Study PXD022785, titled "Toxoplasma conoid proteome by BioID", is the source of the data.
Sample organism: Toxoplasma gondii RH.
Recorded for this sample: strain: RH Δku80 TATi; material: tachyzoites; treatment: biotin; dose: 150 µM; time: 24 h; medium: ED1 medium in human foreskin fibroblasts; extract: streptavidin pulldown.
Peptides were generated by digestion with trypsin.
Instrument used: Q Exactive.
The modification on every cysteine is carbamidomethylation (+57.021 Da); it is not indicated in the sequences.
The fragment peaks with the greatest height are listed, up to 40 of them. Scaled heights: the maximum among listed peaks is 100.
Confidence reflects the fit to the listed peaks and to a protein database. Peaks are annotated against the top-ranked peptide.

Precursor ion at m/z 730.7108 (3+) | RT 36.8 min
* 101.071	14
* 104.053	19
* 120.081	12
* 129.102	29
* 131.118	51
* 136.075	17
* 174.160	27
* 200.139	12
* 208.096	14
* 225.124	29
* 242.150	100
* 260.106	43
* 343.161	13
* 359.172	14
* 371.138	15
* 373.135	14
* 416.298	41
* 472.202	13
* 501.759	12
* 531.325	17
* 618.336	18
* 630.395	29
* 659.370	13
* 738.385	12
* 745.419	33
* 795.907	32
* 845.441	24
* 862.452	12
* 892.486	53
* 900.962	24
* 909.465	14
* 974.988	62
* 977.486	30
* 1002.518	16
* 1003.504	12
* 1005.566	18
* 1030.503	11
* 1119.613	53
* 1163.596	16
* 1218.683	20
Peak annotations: 416.298 y3 | 531.325 y4 | 630.395 y5 | 745.419 y6 | 892.486 y7 | 1005.566 y8 | 1119.613 y9 | 1218.683 y10 | 738.385 y12^2 | 795.907 y13^2 | 845.441 y14^2 | 909.465 y15^2 | 974.988 y16^2 | 242.150 b2 | 129.102 y1-H2O | 200.139 y3-NH3^2 | 900.962 y15-NH3^2 | 1030.503 y17-NH3^2 | 225.124 b2-NH3 | 260.106 QM internal | 343.161 QVD internal | 359.172 MQV internal | 373.135 DQE internal | 472.202 VDQE internal | 101.071 imm. Q | 104.053 imm. M | 120.081 imm. F
Shortlist:
1) IQMQVDQEVNLFDVDLRK: 99%
Mods: none
Elemental formula: C95H156N26O31S
Calculated monoisotopic mass: 2189.1151 Da
Mass error: -2.0 ppm
Explained intensity: 75%
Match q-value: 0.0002
Order not shown by the fragments: I1-Q2, Q7-E8, L16-K18